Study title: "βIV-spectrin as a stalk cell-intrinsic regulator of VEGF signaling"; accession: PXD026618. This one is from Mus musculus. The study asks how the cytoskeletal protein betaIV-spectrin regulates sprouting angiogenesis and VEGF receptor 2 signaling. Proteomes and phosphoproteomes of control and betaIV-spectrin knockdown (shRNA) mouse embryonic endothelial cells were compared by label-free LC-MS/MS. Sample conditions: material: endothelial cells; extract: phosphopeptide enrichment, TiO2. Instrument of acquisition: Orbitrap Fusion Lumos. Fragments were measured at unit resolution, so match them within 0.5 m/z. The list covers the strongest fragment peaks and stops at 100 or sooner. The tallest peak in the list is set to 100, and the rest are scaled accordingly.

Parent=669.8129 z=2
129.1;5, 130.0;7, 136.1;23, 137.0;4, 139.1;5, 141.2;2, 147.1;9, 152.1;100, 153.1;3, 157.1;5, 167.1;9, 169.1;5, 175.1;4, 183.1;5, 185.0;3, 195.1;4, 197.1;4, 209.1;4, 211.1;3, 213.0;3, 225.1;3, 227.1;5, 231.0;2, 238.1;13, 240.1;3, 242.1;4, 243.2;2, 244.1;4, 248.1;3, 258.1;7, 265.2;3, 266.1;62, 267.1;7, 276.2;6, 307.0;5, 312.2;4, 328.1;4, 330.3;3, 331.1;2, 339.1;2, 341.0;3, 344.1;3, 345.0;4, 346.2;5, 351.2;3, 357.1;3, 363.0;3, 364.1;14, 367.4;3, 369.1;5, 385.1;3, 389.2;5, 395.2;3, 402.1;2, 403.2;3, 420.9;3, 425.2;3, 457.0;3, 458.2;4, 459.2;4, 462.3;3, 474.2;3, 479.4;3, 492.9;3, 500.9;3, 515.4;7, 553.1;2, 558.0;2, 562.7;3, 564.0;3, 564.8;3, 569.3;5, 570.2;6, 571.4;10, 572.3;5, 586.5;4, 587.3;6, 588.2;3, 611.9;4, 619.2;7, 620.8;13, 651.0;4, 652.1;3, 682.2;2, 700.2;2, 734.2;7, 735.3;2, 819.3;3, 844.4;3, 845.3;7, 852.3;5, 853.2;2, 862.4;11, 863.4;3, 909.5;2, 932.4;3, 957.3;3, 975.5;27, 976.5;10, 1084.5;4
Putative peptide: S(ph)PVLQDTEIEK
Certainty: 99%
Mods: phosphorylation on S1
Chemical formula: C54H92N13O24P
Calculated monoisotopic mass: 1337.6116 Da
Mass error: -0.2 ppm
Matched intensity: 38%
Measured neutral mass: 1337.611 Da
Stretches of unproven order: S1-V3, T7-E8
Annotated peaks:
129.1  y1-H2O
130.0  y1-NH3
147.1  y1
167.1  b2-H3PO4
258.1  y2-H2O
266.1  b3-H3PO4
276.2  y2
346.2  b3-H2O
364.1  b3
389.2  y3
459.2  b4-H2O
587.3  b5-H2O
619.2  y5
620.8  p-H3PO4(2+)
734.2  y6
735.3  y6 13C
845.3  y7-NH3
852.3  b8-H3PO4
853.2  b8-H3PO4 13C
862.4  y7
863.4  y7 13C
932.4  b8-H2O
975.5  y8
976.5  y8 13C